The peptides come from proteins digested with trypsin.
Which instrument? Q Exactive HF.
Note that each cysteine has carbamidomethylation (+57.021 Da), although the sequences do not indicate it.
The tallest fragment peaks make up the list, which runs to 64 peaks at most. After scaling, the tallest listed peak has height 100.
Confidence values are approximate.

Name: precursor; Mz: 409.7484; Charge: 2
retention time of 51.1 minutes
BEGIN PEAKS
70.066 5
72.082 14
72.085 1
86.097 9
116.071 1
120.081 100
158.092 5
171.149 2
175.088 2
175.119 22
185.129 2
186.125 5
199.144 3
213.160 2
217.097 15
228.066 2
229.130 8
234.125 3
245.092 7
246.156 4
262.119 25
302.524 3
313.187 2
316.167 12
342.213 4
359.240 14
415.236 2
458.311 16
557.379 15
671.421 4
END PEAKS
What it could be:
#1 FNVVLAR: 90%
#2 FNVVIAR: 10%
Mass alone cannot separate the I and L versions.
Elemental formula: C38H63N11O9
Mass error: +1.5 ppm
Intensity explained: 84%
Cleavages seen: 6 of 6
Measured neutral mass: 817.482 Da
Order taken from the database: none
Labelled peaks under the best match:
m/z 175.12: y1+
m/z 246.16: y2+
m/z 359.24: y3+
m/z 458.31: y4+
m/z 557.38: y5+
m/z 671.42: y6+
m/z 262.12: b2+
m/z 158.09: y1-NH3+
m/z 229.13: y2-NH3+
m/z 342.21: y3-NH3+
m/z 245.09: b2-NH3+
m/z 234.13: a2+
m/z 171.15: int(VV-CO)
m/z 185.13: int(LA)
m/z 199.14: int(VV)
m/z 213.16: int(VL)
m/z 313.19: int(NVV)
m/z 72.08: Imm-V
m/z 86.10: Imm-L/I
m/z 120.08: Imm-F